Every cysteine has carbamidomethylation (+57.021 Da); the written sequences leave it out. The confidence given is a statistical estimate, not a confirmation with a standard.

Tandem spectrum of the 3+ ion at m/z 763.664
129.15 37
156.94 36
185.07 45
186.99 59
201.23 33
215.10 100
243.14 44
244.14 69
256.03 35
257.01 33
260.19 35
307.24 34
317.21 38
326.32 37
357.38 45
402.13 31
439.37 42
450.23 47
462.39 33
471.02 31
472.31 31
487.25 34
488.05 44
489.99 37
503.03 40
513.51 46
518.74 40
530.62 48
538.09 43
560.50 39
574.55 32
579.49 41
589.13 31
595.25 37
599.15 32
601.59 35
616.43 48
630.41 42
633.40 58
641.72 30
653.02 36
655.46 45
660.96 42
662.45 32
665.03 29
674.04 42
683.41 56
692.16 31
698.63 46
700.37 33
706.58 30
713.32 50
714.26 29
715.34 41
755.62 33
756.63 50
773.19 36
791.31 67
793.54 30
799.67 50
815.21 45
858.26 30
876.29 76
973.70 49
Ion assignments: [(450.23, "y3+"), (773.19, "y12++"), (215.10, "b2+"), (858.26, "b8+"), (487.25, "b9++"), (601.59, "y9++ or b11++")]
Possible peptides:
#1 DVTGDQEIDDINIS(+79.97)DEFQR [firm, 99%]
PTMs: phosphorylation on S14
Elemental formula: C91H142N25O42P
Calculated monoisotopic mass: 2287.9482 Da
Share of listed intensity explained: 11%
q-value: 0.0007
Protein: Uncharacterized protein YFR016C (YFR016C, P43597)
Residues: 962-980
Observed mass: 2287.970 Da
Stretches of unproven order: D1-V2, T3-E7, D10-E16, F17-R19

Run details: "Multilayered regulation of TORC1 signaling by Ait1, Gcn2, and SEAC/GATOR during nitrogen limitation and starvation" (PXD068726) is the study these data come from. Species of origin: Saccharomyces cerevisiae. The study examines how the TORC1 regulators Ait1, Gcn2 and SEAC/GATOR tune TORC1 signalling in budding yeast as cells shift from glutamine to proline medium and then to complete nitrogen starvation. Phosphoproteomics, with total protein measured from the enrichment flow-through, is compared across mutant strains and nitrogen conditions. The protease here was trypsin. The instrument in this experiment was Orbitrap Fusion Lumos. Fragment masses are of low resolution, good to about 0.5 m/z.